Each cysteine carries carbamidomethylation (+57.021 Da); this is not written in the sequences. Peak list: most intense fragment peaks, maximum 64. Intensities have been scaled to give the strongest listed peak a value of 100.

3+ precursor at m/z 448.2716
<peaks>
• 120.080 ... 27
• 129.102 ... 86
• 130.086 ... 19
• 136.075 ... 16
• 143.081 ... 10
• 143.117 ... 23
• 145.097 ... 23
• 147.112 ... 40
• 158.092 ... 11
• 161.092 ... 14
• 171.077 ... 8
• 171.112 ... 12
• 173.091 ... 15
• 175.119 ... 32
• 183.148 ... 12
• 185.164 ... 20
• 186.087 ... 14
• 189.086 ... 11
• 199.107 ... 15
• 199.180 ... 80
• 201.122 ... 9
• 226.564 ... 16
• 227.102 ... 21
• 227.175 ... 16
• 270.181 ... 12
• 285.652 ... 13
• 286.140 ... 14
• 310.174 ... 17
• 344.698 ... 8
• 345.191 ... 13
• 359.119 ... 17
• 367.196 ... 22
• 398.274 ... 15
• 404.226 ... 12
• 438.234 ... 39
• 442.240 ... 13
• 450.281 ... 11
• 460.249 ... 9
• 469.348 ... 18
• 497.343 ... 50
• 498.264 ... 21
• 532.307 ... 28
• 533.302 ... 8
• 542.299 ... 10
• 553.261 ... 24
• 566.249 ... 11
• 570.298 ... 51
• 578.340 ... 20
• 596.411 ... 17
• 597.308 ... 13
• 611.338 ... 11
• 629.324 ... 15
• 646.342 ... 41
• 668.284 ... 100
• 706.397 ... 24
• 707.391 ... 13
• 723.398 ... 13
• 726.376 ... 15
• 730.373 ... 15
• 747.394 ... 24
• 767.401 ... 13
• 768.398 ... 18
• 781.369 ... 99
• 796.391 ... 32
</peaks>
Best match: KVGIVVTNGGGTIK
Estimated confidence: probable
Formula: C59H107N17O18; Precursor error: -3.7 ppm; Intensity explained: 23%; Bonds covered: 5 of 13; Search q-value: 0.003; Taxon: Fervidobacterium pennivorans; Neutral mass: 1341.793 Da; Order not shown by the fragments: K1-I4, T7-N8, G9-I13
Peak identities: y1 = 147.112 | y6 = 532.307 | y8 = 747.394 | b4 = 398.274 | b5 = 497.343 | b6 = 596.411 | y1-18 = 129.102 | y1-17 = 130.086 | y4-17(2+) = 201.122 | y7-17 = 629.324 | y8-17 = 730.373 | b12-18(2+) = 533.302 | a5 = 469.348

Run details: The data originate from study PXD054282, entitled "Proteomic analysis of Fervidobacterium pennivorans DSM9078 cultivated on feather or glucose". The sample was sourced from Fervidobacterium pennivorans DSM 9078. The proteins had been digested by trypsin. Instrument = Orbitrap Exploris 480.